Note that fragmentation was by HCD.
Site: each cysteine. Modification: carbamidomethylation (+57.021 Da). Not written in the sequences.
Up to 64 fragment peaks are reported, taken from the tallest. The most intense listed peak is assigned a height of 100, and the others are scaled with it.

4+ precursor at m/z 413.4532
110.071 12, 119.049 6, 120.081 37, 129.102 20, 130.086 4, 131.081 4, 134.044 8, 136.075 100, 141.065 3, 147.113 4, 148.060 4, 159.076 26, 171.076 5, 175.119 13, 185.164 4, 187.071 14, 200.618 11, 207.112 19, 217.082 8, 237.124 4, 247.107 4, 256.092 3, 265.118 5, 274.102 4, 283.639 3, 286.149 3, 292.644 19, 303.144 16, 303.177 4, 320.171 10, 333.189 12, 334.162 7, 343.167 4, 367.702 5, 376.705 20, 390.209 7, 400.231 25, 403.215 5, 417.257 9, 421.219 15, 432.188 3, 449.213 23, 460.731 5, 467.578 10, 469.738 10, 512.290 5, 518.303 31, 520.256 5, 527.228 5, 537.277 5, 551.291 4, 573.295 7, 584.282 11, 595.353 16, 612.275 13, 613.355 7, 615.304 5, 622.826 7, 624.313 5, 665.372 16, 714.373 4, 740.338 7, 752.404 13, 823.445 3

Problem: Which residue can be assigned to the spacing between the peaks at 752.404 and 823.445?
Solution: The gap equals 71.041 and corresponds to alanine (A), which has a residue mass of 71.037.

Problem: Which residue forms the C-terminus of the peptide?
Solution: Lysine, symbol K.

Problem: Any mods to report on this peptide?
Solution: None.

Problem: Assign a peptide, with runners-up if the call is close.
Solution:
* YREYTDASFTNRK (prob. 99%)

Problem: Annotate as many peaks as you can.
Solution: 120.081 = imm F, 129.102 = y(1)-H2O+, 130.086 = y(1)-NH3+, 131.081 = int AS-CO, 136.075 = imm Y, 141.065 = int AS-H2O, 147.113 = y(1)+, 159.076 = int AS, 187.071 = int DA, 200.618 = y(3)-NH3++, 217.082 = int TD, 237.124 = int YT-CO, 247.107 = int YT-H2O, 256.092 = int DAS-H2O, 265.118 = int YT, 274.102 = int DAS, 286.149 = int RE, 303.144 = b(2)-NH3+, 320.171 = b(2)+, 333.189 = y(5)++, 367.702 = y(6)-H2O++, 376.705 = y(6)++, 400.231 = y(3)-NH3+, 403.215 = y(7)-H2O++, 417.257 = y(3)+, 421.219 = a(3)+, 432.188 = b(3)-NH3+, 449.213 = b(3)+, 460.731 = y(8)-H2O++, 469.738 = y(8)++, 518.303 = y(4)+, 520.256 = y(9)++, 584.282 = a(4)+, 612.275 = b(4)+, 665.372 = y(5)+, 752.404 = y(6)+, 823.445 = y(7)+

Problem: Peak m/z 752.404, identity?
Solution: m/z 752.404 is assigned as y(6)+, that is, the last 6 residues (SFTNRK), charge 1+.